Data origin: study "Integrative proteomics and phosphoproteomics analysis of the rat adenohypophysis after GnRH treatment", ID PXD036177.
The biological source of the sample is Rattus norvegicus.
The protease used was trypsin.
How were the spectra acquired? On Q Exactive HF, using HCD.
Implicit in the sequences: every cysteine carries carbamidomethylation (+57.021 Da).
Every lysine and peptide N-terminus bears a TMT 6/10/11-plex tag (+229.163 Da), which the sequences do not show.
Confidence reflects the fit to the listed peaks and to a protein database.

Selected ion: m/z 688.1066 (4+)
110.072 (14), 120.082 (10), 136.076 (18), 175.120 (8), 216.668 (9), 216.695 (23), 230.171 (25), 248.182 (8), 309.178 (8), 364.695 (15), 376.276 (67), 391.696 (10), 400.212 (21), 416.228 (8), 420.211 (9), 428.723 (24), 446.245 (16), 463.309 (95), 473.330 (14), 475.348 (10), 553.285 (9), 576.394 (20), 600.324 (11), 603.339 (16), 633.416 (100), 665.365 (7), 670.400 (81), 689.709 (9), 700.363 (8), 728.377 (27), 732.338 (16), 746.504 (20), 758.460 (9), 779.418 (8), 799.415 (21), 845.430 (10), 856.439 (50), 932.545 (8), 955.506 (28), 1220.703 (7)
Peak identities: 376.28 [y1 +K], 463.31 [y2 +S], 576.39 [y3 +L], 633.42 [y4 +G], 746.50 [y5 +L], 446.25 [b2 +ES], 600.32 [b4 +PG], 728.38 [b5 +Q], 799.42 [b6 +A], 856.44 [b7 +G], 955.51 [b8 +V], 845.43 [y14-H2O++], 230.17 [tag ion]
Candidates, best first:
#1 ESPGQAGVSETENSSQDALGLSK	99%
Modified residues: only the fixed ones; Formula: C108[13C]8H191N29[15N]2O45; Matched intensity: 56%; Bond coverage: 11 of 22; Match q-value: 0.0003; Precursor neutral mass: 2748.397 Da